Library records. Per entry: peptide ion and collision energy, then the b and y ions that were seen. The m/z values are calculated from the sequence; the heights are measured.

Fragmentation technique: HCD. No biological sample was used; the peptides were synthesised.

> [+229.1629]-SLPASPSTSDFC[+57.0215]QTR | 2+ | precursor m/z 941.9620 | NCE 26
175.119 (80) = y(1); 276.167 (30) = y(2); 317.202 (260) = b(1); 404.225 (20) = y(3); 430.286 (999) = b(2)
564.256 (20) = y(4); 598.376 (160) = b(4); 685.408 (310) = b(5); 711.324 (490) = y(5); 727.322 (100) = y(13)^2
783.865 (90) = y(14)^2; 826.351 (30) = y(6); 869.493 (30) = b(7); 970.541 (30) = b(8); 1014.431 (10) = y(8)
1057.573 (20) = b(9); 1101.463 (20) = y(9); 1172.600 (340) = b(10); 1198.516 (320) = y(10); 1285.548 (130) = y(11)
1319.668 (50) = b(11); 1356.585 (40) = y(12); 1453.638 (899) = y(13); 1566.722 (80) = y(14); 1708.805 (30) = b(14)

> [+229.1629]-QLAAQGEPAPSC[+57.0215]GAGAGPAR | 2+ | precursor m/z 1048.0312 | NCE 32
175.119 (120) = y(1); 343.209 (40) = y(3); 358.229 (709) = b(1); 400.230 (120) = y(4); 471.313 (529) = b(2)
528.289 (100) = y(6); 542.350 (609) = b(3); 584.780 (40) = y(13)^2; 613.387 (539) = b(4); 656.347 (50) = y(8)
741.446 (509) = b(5); 798.467 (180) = b(6); 816.378 (40) = y(9); 903.410 (50) = y(10); 927.510 (929) = b(7)
1000.463 (400) = y(11); 1071.500 (40) = y(12); 1095.600 (230) = b(9); 1168.553 (999) = y(13); 1297.595 (60) = y(14)
1354.617 (300) = y(15); 1482.675 (150) = y(16); 1553.713 (110) = y(17); 1624.750 (90) = y(18)

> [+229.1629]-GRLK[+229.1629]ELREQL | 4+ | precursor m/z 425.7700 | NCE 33
132.102 (428) = y(1); 222.150 (285) = b(2)^2; 348.231 (714) = b(5)^3; 385.925 (285) = b(6)^3; 437.959 (143) = b(7)^3
471.963 (143) = y(9)^3; 480.973 (999) = b(8)^3; 545.304 (143) = y(4); 572.848 (143) = y(7)^2; 629.390 (285) = y(8)^2
658.388 (285) = y(5)

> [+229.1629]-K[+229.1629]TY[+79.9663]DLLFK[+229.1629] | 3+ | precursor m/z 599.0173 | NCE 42
294.218 (90) = b(1)^2; 344.742 (70) = b(2)^2; 376.276 (350) = y(1); 466.256 (50) = b(3)^2; 523.344 (480) = y(2)
523.770 (999) = b(4)^2; 580.312 (200) = b(5)^2; 587.428 (50) = b(1); 636.428 (160) = y(3); 636.854 (120) = b(6)^2
710.388 (20) = b(7)^2; 749.512 (180) = y(4); 864.539 (40) = y(5); 1046.532 (70) = b(4); 1159.616 (30) = b(5)
1208.617 (30) = y(7); 1272.701 (20) = b(6)

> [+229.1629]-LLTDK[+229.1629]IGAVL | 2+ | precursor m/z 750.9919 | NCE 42
132.102 (10) = y(1); 231.170 (170) = y(2); 343.254 (999) = b(1); 456.338 (390) = b(2); 515.339 (390) = b(5)^2
557.386 (160) = b(3); 571.881 (160) = b(6)^2; 600.392 (539) = b(7)^2; 635.910 (390) = b(8)^2; 672.413 (669) = b(4)
685.445 (100) = b(9)^2; 829.571 (200) = y(6); 944.598 (40) = y(7); 1029.671 (10) = b(5); 1045.646 (100) = y(8)
1158.729 (70) = y(9)